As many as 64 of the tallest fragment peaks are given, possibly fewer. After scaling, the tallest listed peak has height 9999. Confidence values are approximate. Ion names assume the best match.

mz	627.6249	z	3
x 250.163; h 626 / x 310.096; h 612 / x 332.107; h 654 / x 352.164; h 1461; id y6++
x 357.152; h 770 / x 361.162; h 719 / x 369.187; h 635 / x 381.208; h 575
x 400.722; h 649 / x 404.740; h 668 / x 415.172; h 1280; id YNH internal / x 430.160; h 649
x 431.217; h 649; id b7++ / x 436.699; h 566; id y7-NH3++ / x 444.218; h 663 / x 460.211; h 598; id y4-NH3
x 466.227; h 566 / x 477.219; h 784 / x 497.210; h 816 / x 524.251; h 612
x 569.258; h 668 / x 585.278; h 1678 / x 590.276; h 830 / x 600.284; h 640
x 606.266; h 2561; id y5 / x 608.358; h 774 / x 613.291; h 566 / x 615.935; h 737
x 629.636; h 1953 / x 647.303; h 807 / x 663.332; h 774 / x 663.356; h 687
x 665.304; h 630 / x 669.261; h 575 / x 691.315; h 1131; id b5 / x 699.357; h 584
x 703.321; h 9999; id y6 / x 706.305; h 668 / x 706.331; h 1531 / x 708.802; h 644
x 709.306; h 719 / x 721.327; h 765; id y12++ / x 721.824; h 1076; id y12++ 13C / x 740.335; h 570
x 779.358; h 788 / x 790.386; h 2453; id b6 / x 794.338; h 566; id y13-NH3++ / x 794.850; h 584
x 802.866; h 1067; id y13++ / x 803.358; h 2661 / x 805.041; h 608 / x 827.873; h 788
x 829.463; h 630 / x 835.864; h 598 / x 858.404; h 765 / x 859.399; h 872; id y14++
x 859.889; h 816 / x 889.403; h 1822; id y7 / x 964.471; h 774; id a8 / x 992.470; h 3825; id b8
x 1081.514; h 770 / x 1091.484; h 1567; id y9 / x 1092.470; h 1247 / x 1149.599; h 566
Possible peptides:
1. YLYNHVAMWPEQSDK (very high)
Modifications: none
Formula: C86H121N21O25S
Monoisotopic mass: 1879.8563 Da
Error: -1.8 ppm
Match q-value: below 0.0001
Source protein: Leucine--tRNA ligase, cytoplasmic (LARS1, Q9P2J5)
Protein's organism: Homo sapiens

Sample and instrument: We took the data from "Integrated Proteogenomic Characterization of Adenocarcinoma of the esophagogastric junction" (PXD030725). The sample analysed here came from Homo sapiens. The sample: material: esophagogastric junction tissue. Protease: trypsin. The peptides were measured on autoflex.